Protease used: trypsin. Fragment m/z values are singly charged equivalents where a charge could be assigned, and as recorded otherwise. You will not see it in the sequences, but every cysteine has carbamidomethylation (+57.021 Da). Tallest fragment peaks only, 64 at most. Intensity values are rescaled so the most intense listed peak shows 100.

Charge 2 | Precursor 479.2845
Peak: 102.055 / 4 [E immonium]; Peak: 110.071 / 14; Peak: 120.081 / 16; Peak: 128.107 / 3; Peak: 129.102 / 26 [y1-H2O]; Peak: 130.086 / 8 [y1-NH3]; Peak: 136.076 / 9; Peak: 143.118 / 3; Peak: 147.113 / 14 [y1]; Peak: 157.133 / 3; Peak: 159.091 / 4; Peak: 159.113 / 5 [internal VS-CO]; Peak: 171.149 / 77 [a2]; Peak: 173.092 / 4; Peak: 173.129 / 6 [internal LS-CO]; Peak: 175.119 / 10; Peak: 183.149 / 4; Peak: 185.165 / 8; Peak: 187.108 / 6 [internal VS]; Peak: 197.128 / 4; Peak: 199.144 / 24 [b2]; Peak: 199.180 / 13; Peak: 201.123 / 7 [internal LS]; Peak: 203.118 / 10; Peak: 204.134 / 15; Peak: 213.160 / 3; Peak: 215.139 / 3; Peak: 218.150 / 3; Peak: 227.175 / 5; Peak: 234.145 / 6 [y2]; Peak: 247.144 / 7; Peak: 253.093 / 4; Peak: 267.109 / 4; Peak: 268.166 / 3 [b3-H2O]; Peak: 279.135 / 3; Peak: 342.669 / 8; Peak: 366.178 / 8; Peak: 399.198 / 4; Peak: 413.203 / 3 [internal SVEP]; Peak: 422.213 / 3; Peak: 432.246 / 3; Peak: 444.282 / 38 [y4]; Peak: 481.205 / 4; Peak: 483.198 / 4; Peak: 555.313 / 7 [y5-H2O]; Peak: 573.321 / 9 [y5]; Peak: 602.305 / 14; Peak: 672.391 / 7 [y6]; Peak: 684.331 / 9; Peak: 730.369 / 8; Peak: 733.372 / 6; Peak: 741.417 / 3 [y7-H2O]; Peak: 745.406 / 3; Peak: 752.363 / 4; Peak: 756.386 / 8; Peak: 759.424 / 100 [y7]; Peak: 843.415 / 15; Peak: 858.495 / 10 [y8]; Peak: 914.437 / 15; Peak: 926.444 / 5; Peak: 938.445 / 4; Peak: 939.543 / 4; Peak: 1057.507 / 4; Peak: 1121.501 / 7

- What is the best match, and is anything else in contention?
  VVSVEPLSK
How sure: 99%